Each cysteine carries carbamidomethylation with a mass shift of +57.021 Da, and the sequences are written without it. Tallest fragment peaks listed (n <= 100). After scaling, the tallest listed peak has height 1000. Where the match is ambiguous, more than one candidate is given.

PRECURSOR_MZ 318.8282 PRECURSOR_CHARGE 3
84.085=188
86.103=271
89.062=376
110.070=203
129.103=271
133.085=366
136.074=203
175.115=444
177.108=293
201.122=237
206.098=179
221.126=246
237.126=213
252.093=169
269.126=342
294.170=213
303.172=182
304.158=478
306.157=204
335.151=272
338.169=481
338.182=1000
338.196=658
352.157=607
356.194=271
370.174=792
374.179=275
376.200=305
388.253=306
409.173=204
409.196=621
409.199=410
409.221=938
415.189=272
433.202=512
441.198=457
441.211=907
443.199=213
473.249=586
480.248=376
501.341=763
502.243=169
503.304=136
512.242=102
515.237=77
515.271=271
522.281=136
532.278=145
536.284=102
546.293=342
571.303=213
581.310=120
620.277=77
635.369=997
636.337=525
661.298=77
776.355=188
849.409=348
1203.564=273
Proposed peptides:
#1 RHDLEER, fairly high, 90%
PTMs: none; Theoretical neutral mass: 953.4679 Da; Share of listed intensity explained: 13%; Cleavages seen: 4 of 6; Order not fixed by the main ion series: R1-H2, E6-R7
Assigned peaks: 304.158 = y2 +ER, 433.202 = y3 +E, 546.293 = y4 +L, 294.170 = b2 +RH, 409.196 = b3 +D, 522.281 = b4 +L, 415.189 = y3-H2O, 110.070 = Imm-H

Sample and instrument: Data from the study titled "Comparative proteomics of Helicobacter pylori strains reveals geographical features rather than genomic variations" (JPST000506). Sample conditions: organism: Helicobacter pylori. For digestion, trypsin was used.